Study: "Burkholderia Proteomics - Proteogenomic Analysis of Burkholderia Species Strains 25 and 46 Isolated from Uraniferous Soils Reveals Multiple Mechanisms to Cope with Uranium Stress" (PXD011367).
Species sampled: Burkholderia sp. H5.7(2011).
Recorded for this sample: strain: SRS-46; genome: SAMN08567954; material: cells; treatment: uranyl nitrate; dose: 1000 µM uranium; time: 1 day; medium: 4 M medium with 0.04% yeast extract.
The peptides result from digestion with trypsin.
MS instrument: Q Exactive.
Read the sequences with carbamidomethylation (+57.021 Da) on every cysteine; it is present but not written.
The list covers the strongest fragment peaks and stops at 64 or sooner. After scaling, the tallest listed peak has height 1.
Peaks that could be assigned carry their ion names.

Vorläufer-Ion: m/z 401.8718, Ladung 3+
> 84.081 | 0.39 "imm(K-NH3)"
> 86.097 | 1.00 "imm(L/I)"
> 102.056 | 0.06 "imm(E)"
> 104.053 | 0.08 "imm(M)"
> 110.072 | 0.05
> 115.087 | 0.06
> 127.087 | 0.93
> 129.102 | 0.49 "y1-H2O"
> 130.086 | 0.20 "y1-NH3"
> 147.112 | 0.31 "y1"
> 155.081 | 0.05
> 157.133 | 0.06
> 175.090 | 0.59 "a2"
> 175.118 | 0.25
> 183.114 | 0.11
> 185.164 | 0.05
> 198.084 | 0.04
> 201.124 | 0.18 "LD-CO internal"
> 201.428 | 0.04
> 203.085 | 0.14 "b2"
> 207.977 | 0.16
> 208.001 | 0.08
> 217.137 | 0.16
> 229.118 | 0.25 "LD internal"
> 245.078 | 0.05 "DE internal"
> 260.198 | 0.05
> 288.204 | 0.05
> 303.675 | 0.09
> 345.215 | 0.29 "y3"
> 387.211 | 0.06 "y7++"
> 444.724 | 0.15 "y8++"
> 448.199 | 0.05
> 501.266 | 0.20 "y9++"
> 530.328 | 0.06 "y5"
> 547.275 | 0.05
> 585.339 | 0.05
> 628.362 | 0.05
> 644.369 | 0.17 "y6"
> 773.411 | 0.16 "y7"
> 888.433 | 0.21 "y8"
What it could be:
1. AMLDENGKPTK | 0.99
Modifications: none; Monoisotopic mass: 1202.5965 Da; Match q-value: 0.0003